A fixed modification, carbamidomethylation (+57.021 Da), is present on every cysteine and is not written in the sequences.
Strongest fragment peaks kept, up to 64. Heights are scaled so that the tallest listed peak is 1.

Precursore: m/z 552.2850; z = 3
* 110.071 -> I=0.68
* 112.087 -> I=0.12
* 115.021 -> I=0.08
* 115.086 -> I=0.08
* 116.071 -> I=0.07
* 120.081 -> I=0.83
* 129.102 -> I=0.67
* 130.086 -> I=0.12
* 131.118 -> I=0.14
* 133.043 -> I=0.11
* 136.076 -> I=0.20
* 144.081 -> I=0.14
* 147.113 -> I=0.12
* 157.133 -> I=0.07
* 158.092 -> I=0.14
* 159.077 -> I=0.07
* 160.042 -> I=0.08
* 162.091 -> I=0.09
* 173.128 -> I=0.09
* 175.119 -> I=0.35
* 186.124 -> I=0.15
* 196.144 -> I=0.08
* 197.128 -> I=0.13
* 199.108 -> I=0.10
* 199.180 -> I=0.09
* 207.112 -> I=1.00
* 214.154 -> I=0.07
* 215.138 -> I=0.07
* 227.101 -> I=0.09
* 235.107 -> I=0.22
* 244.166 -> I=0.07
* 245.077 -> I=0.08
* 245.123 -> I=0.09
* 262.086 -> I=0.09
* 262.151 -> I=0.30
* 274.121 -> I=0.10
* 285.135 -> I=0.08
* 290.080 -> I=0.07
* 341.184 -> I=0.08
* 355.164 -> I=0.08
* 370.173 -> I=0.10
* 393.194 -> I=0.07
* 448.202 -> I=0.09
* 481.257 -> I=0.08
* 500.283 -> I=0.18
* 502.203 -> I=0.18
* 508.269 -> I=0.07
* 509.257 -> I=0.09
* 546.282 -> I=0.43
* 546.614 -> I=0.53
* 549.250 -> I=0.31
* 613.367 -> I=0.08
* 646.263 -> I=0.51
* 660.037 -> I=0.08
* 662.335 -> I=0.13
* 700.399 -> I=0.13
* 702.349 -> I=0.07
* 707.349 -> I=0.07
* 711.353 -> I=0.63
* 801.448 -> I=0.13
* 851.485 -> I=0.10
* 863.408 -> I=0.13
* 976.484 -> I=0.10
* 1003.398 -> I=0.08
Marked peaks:
mz,ion
110.071,immonium H
120.081,immonium F
214.154,a(2)
245.077,y(2)-H2O
448.202,y(4)
508.269,b(4)-H2O
509.257,b(4)-NH3
546.282,prec-H2O+++
546.614,prec-NH3+++
549.250,y(5)
662.335,y(6)
707.349,y(12)++
863.408,b(7)-NH3
976.484,b(8)-NH3
Putative peptide: QLFHPEQLITGKED
Confidence in the match: 40%
Could also be: QIFHPEQLITGKED - 40%; something else - 20%
I/L variants: identical fragment masses.

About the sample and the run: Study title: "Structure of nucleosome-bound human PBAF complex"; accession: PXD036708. The sample was taken from Homo sapiens. Recorded for this sample: strain: Expi293F; material: purified recombinant PBAF complex bound to acetylated nucleosome; treatment: DSS cross-linking with ADP-BeF3. Proteins were proteolysed with trypsin. Data were collected with HCD fragmentation on Q Exactive.